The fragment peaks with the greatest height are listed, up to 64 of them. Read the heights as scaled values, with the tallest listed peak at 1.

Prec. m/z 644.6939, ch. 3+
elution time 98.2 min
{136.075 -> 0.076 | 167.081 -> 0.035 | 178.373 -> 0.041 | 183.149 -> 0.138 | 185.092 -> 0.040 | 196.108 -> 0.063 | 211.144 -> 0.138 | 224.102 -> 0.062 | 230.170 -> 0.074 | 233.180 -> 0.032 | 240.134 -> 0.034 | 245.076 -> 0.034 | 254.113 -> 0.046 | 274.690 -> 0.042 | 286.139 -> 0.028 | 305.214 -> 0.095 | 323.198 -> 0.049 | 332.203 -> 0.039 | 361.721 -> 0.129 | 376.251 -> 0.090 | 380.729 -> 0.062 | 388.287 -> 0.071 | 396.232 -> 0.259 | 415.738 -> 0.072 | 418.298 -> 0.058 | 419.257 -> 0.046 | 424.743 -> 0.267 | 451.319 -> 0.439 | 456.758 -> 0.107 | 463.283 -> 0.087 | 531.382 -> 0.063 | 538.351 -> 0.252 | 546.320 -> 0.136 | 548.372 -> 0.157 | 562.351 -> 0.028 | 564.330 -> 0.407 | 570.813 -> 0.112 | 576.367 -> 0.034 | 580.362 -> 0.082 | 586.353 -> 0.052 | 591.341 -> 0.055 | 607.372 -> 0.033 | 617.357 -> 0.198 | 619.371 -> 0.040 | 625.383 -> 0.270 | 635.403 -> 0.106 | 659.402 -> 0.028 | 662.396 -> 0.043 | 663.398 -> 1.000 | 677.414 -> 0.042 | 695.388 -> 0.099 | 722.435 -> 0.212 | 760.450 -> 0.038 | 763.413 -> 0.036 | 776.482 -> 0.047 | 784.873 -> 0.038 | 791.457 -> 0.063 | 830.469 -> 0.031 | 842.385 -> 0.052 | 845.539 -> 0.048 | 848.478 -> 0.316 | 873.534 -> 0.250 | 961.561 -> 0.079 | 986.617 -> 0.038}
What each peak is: 167.08 internal PS-H2O | 183.15 internal PI-CO | 185.09 internal PS | 211.14 internal PI | 305.21 tag ion | 361.72 y4++ | 376.25 b1 | 396.23 y5-H3PO4++ | 424.74 y6-H3PO4++ | 451.32 y1 | 463.28 b2 | 538.35 y2 | 546.32 b3-H2O | 564.33 b3 | 586.35 y9-H3PO4++ | 607.37 y3-H2O | 625.38 y3 | 635.40 a4 | 663.40 b4 | 722.44 y4 | 760.45 b5 | 791.46 y5-H3PO4 | 845.54 a6 | 848.48 y6-H3PO4 | 873.53 b6 | 961.56 y7-H3PO4 | 986.62 b7
Putative IDs:
1. (+304.21)-ASTVPIIGS(+79.97)PSSK(+304.21), firm, 99%
Modifications: a TMTpro tag on the N-terminus, phosphorylation on S9 and a TMTpro tag on K13 | Theoretical neutral mass: 1931.0626 Da | Organism: Mus musculus

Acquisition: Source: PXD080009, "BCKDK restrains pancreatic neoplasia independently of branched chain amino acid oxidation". Organism of origin: Mus musculus. The protease here was trypsin. Spectra from Orbitrap Fusion Lumos, fragmentation method HCD.